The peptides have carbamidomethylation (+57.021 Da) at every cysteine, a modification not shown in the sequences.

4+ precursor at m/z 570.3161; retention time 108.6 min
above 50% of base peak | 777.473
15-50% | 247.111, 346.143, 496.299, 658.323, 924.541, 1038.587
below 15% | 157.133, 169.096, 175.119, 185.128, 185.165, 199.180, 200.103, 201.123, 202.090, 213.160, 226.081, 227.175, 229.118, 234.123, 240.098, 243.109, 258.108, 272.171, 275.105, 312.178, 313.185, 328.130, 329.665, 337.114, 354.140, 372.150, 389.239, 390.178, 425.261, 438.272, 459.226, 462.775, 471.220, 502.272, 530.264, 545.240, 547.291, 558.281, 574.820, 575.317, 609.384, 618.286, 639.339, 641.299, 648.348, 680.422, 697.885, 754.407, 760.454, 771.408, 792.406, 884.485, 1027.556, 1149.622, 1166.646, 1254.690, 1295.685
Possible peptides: {"CIALAQ[Deamidated]LLVEQNFPAIAIHR": "99%"}
Modified residues: deamidation on Q6
Chemical formula: C103H168N28O28S
Monoisotopic mass: 2277.2304 Da
Share of listed intensity explained: 69%
Cleavages seen: 14 of 19
Protein match: Spliceosome RNA helicase DDX39B (DDX39B, Q13838)
Explained peaks: 175.119 y1, 312.178 y2, 425.261 y3, 496.299 y4, 609.384 y5, 680.422 y6, 777.473 y7, 389.239 y7^2+, 924.541 y8, 462.775 y8^2+, 1038.587 y9, 1166.646 y10, 1295.685 y11, 648.348 y11^2+, 697.885 y12^2+, 658.323 b6, 771.408 b7, 884.485 b8, 760.454 y7-NH3, 1149.622 y10-NH3, 575.317 y10-NH3^2+, 639.339 y11-H2O^2+, 641.299 b6-NH3, 157.133 int(IA-CO), 169.096 int(PA), 185.128 int(IA), 185.165 int(LV-CO), 199.180 int(LL-CO), 201.123 int(VE-CO), 213.160 int(LV), 227.175 int(LL), 229.118 int(VE), 240.098 int(EQ-H2O), 243.109 int(QN), 258.108 int(EQ), 354.140 int(EQN-H2O), 372.150 int(EQN), 390.178 int(QNF), 471.220 int(VEQN)

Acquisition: Material from Homo sapiens was analysed. Sample conditions: strain: NB4; material: cells; medium: RPMI-1640; method: label-free nanoLC-MS/MS, Q Exactive, Top10 HCD. Proteins were digested with trypsin. Fragmentation mode: HCD.